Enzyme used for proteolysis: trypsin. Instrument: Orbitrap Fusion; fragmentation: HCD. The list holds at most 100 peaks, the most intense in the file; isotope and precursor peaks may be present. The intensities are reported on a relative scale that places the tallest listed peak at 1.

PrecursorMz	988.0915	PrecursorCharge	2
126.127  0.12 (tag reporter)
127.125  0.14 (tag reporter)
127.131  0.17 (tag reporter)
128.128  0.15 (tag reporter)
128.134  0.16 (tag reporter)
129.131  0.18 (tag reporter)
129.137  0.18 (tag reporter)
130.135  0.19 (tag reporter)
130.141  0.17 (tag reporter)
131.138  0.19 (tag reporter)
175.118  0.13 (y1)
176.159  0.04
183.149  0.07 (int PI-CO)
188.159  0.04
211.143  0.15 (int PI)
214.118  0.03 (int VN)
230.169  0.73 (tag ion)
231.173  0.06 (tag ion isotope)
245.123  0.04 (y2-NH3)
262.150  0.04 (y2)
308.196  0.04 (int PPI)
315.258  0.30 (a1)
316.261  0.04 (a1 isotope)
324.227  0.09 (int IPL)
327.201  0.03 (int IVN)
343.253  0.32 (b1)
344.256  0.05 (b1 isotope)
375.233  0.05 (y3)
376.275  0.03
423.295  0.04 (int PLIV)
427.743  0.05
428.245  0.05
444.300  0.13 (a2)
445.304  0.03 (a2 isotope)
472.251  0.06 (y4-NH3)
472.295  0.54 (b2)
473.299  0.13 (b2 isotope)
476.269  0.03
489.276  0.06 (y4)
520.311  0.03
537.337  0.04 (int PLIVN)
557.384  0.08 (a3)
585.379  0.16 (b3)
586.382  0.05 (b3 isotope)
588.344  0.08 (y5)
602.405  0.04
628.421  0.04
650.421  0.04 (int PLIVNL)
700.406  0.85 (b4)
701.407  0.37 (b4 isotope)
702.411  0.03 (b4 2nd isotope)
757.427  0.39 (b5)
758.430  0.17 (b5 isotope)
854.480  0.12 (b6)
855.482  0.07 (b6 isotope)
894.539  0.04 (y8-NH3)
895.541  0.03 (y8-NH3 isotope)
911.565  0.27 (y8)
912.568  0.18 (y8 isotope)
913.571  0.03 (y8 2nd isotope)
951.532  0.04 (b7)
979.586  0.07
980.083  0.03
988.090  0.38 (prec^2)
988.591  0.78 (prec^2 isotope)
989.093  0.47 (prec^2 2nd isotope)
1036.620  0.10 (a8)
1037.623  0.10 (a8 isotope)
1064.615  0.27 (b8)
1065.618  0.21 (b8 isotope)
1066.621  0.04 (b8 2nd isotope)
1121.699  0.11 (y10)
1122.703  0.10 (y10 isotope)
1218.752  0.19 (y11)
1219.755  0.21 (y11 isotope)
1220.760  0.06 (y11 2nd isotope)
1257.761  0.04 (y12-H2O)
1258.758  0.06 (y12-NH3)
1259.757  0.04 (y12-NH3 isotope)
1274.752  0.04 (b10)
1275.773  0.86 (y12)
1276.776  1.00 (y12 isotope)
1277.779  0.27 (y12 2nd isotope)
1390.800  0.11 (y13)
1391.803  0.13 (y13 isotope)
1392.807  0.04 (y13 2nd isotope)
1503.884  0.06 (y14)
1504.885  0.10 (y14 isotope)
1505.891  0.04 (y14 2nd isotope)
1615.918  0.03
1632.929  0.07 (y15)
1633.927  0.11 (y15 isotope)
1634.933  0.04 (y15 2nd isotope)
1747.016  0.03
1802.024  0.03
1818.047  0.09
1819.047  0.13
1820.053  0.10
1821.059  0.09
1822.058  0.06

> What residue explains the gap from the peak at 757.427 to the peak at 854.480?
Gap: 97.053 | Match: proline (P) | Residue mass: 97.053

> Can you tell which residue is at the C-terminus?
It is arginine (R).

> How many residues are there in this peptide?
Its length is 16 residues.

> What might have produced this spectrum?
[+229.1629]-IELDGPPIPLIVNLSR [99%]

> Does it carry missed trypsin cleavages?
Zero missed sites.

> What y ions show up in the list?
y1, y2, y3, y4, y5, y8, y10, y11, y12, y13, y14 and y15.